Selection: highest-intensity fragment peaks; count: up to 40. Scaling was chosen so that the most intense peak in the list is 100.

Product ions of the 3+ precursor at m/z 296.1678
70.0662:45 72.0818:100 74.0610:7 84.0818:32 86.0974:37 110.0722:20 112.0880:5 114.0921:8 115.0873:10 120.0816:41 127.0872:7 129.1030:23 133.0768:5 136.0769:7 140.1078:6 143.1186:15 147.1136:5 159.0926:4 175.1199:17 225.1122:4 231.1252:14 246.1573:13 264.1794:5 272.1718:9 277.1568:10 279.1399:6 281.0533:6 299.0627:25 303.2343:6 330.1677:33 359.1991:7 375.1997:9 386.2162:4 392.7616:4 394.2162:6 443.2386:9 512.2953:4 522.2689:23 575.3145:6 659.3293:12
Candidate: VKHFEAR
Confidence: near certain
Formula: C40H63N13O10
Error: -0.6 ppm
Explained intensity: 52%
Backbone bonds with an ion: 6 of 6
Protein match: Delta(24)-sterol reductase (DHCR24, Q15392)
Residues: 445-451
Taxon: Homo sapiens
Measured neutral mass: 885.482 Da
Order taken from the database: none
Peak annotations:
72.0818 imm(V)
120.0816 imm(F)
330.1677 y5(2+)
84.0818 imm(K-17)
522.2689 y4
110.0722 imm(H)
175.1199 y1
246.1573 y2
659.3293 y5
375.1997 y3
394.2162 y6(2+)
112.0880 imm(R-17)
512.2953 b4

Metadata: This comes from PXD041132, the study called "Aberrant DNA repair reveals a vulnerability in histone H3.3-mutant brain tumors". Species: Homo sapiens. Sample details: strain: U2OS; material: cells (histone gel bands from total extract). The enzyme used for digestion was trypsin. Instrument: Q Exactive HF, HCD.